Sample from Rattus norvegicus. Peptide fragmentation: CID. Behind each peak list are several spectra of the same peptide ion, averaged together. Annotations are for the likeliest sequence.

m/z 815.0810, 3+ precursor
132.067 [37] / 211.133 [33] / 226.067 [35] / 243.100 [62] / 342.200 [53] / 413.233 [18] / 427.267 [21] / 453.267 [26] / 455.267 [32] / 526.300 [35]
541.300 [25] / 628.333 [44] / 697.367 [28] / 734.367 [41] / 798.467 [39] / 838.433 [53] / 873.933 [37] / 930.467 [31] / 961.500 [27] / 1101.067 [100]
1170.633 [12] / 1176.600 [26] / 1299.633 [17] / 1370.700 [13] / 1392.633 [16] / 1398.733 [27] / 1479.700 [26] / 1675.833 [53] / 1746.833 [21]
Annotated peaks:
243.100: b2
455.267: internal-PLMI
526.300: internal-PLMIA
541.300: y5
628.333: y6
697.367: b6
734.367: y21+++
798.467: y8
838.433: y16++
873.933: y17++
930.467: y18++
961.500: y9
1101.067: y21++
1176.600: y11
1392.633: y13
1479.700: y14
1675.833: y16
1746.833: y17
Shortlist:
* NQPLMIAPVSTDNTYAVSHLGSK	99%
Explained intensity: 70%
Bond coverage: 11 of 22
Organism: Rattus norvegicus
Order not shown by the fragments: N1-Q2, P3-M5, P8-V9, T11-D12, N13-T14, A16-V17, H19-K23